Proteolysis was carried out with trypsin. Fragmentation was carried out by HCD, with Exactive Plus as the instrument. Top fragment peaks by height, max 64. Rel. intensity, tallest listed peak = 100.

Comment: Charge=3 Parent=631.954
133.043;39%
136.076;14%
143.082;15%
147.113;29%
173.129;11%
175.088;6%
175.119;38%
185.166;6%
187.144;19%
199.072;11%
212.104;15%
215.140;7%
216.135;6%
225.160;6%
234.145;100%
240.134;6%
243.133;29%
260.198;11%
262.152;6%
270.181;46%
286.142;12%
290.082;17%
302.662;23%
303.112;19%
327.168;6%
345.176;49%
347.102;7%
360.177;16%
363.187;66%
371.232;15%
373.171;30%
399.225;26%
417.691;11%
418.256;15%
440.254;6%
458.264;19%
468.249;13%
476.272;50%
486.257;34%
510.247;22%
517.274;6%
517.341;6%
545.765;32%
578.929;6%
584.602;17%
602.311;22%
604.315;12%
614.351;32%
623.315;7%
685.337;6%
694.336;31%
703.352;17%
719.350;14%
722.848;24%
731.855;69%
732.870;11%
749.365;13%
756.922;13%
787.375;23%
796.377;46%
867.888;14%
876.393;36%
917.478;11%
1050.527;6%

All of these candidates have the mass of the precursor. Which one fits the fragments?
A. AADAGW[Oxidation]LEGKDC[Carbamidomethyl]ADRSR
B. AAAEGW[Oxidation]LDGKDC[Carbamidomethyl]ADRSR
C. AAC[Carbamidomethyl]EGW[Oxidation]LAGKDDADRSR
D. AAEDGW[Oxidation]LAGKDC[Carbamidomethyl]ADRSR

C fits best.

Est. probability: 90%
Peaks accounted for:
133.043: imm C(cam)
143.082: b2+
175.119: y1+
262.152: y2+
302.662: y5++
303.112: b3+
347.102: internal C[Carbamidomethyl]EG
360.177: y6++
417.691: y7++
418.256: y3+
510.247: y9++
545.765: y10++
602.311: y11++
604.315: y5+
694.336: y12-H2O++
703.352: y12++
719.350: y6+
722.848: y13-H2O++
731.855: y13++
787.375: y14-H2O++
796.377: y14++
867.888: y15-NH3++
876.393: y15++